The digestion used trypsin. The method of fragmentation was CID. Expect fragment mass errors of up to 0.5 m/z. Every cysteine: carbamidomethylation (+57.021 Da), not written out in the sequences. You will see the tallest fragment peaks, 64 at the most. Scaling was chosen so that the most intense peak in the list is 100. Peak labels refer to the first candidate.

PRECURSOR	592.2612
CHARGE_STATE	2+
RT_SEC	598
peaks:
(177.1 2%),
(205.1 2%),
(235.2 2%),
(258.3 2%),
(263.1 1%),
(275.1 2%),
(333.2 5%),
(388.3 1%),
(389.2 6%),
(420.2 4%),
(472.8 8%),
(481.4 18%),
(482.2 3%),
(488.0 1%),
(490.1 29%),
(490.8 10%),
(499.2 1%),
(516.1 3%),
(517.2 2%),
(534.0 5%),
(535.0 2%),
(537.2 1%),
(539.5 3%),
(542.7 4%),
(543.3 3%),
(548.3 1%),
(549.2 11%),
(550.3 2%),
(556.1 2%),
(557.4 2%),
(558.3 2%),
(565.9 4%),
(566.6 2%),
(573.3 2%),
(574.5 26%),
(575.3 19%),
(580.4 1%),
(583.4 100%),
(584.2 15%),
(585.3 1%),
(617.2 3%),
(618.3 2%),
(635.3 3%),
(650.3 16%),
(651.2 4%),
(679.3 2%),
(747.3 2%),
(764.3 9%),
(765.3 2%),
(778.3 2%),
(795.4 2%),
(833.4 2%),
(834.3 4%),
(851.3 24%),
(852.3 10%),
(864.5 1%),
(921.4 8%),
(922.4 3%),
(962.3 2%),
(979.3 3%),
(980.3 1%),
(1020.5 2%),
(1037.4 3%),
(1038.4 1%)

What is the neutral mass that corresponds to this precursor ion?
1182.508 Da, obtained as 2 × (m/z − 1.00728).

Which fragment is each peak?
275.1 → y2
389.2 → y3
549.2 → y4
650.3 → y5
764.3 → y6
851.3 → y7
979.3 → y8
490.1 → y8++
205.1 → b2
333.2 → b3
420.2 → b4
635.3 → b6
1037.4 → b9
833.4 → y7-H2O
834.3 → y7-NH3
481.4 → y8-H2O++
516.1 → b5-H2O
617.2 → b6-H2O
778.3 → b7-NH3
177.1 → a2
583.4 → parent-H2O++
584.2 → parent-NH3++
550.3 → y4 M+1
651.2 → y5 M+1
765.3 → y6 M+1
852.3 → y7 M+1
980.3 → y8 M+1
1038.4 → b9 M+1

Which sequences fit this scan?
GFQSNTCNQK, probability 0.99

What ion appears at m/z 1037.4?
m/z 1037.4 = b9; the first 9 residues (GFQSNTCNQ), charge 1+.